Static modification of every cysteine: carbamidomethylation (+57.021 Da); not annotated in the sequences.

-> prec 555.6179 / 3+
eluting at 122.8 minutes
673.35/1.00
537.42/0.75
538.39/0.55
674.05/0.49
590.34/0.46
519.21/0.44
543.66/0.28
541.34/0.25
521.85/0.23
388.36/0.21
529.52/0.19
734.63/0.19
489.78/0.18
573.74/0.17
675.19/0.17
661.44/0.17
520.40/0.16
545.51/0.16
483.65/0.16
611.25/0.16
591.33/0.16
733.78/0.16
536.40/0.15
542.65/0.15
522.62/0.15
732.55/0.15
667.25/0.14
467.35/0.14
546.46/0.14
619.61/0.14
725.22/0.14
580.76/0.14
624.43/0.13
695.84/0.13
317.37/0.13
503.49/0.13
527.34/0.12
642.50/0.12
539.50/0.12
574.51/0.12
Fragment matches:
317.37: y3
388.36: y4
467.35: b8++
519.21: y5
520.40: y5 isotope
590.34: y6
591.33: y6 isotope
619.61: y12++
661.44: y7
732.55: y8
Leading candidate: TPTQEQLLAAAMAAAR and a sodium ion in place of a proton (+21.982 Da), position not fixed by the fragments
How sure: 90%
Runners-up: nothing close
From protein: Adipocyte enhancer-binding protein 1 (AEBP1, Q8IUX7); Position in protein: 778-793; Organism: Homo sapiens

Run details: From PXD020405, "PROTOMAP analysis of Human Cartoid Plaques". Taxon: Homo sapiens. The sample: material: carotid atherosclerotic plaque tissue; clinical group: carotid atherosclerosis; method: SDS-PAGE in-gel tryptic digest, label-free LC-MS/MS; fraction: gel band 2. Protein digestion was performed with trypsin. Fragment ions were generated by CID. Fragment m/z values are accurate only to about 0.5.